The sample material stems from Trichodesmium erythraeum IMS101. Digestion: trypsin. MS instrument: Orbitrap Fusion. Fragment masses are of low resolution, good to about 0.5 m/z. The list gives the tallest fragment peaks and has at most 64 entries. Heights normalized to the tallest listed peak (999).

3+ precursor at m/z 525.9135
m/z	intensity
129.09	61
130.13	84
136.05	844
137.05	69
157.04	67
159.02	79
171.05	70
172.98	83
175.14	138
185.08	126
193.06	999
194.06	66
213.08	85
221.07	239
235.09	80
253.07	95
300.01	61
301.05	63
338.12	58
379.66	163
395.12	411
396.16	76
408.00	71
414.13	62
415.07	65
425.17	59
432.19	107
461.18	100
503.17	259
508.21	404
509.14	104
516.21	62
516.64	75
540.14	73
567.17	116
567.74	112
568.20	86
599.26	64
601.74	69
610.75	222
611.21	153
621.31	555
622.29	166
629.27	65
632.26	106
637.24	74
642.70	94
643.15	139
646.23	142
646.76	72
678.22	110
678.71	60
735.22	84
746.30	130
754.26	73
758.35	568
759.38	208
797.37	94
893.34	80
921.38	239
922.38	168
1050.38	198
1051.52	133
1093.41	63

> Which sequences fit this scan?
GYASM[+15.9949]EYHLIGYR
Match confidence: 99%

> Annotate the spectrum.
m/z 193.06: a2
m/z 136.05: immonium Y
m/z 758.35: y6
m/z 621.31: y5
m/z 395.12: y3
m/z 508.21: y4
m/z 221.07: b2
m/z 921.38: y7
m/z 610.75: b11-H2O^2+
m/z 759.38: y6 13C
m/z 1050.38: y8 or b9-H2O
m/z 922.38: y7 13C
m/z 622.29: y5 13C
m/z 379.66: y6^2+
m/z 643.15: y10^2+
m/z 175.14: y1
m/z 678.22: y11^2+
m/z 509.14: y4 13C
m/z 461.18: y7^2+
m/z 396.16: y3 13C
m/z 637.24: b6-H2O
m/z 157.04: y1-H2O
m/z 599.26: y9^2+
m/z 338.12: y2

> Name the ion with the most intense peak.
The peak at m/z 193.06 comes from a2, that is, the first 2 residues (GY), charge 1+, minus CO.

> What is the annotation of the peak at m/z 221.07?
mz=221.07; ion=b2; description=the first 2 residues (GY), charge 1+

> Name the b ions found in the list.
b2.